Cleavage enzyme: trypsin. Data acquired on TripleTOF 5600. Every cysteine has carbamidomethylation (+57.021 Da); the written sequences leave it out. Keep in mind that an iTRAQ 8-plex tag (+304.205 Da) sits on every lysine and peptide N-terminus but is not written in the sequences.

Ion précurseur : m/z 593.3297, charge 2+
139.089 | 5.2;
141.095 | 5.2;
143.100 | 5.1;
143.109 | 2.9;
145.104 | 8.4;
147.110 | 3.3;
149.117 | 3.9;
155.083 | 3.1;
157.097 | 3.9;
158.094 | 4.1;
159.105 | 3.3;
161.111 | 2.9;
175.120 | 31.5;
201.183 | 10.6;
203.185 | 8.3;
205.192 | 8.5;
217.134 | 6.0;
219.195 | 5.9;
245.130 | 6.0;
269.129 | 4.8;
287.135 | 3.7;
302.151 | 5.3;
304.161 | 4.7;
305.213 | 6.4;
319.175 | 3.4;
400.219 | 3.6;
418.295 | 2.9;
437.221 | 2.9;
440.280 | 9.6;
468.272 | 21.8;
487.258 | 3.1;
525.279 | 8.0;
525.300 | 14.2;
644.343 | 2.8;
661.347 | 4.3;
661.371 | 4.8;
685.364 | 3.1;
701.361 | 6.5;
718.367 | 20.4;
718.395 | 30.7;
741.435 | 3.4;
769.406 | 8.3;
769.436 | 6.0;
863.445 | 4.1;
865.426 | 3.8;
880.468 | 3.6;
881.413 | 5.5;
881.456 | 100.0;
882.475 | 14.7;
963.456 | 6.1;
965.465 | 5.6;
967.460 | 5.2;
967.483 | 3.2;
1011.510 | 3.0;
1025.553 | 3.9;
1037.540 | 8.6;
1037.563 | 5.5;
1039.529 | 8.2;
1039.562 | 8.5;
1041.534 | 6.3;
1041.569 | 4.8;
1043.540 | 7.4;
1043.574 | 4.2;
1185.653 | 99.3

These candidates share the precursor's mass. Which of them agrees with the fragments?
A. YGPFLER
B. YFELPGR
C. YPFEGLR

Answer: A
Tally of matched b and y ions: 7 for A, 3 for B and 3 for C.

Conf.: 0.99
Ion assignments: 158.094 y1-NH3; 175.120 y1; 287.135 y2-NH3; 302.151 internal GPF; 304.161 y2; 305.213 whole tag; 400.219 y3-NH3; 440.280 a1; 468.272 b1; 487.258 internal PFLE; 525.300 b2; 644.343 y5-NH3; 661.371 y5; 701.361 y6-NH3; 718.395 y6; 769.406 b4